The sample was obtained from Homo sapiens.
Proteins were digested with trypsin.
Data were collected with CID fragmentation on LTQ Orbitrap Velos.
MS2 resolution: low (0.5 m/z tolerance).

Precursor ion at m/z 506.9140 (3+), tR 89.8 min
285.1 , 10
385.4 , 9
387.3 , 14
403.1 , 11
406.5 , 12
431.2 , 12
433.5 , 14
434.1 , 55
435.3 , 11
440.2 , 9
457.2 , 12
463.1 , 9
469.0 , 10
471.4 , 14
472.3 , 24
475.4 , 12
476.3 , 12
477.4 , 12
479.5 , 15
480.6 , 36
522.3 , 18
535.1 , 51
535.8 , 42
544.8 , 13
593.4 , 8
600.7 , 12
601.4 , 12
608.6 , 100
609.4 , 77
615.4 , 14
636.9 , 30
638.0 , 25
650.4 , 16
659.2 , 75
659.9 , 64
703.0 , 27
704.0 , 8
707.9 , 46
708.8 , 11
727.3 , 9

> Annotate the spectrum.
385.4 → y3
522.3 → y4
535.1 → y9 2+
593.4 → y5
608.6 → y10 2+
650.4 → b6 or y11-H2O 2+
703.0 → y12 2+

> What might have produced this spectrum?
* NSTFAEEFAHSIR(+10) 0.99

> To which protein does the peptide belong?
WASH complex subunit 4 (WASHC4, Q2M389), residues 281 to 293.

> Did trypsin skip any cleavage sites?
There are none.

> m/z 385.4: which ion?
m/z 385.4 is labelled y3, which refers to the last 3 residues (SIR), charge 1+.

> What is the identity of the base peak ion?
m/z 608.6 corresponds to y10 2+, i.e. the last 10 residues (FAEEFAHSIR), charge 2+.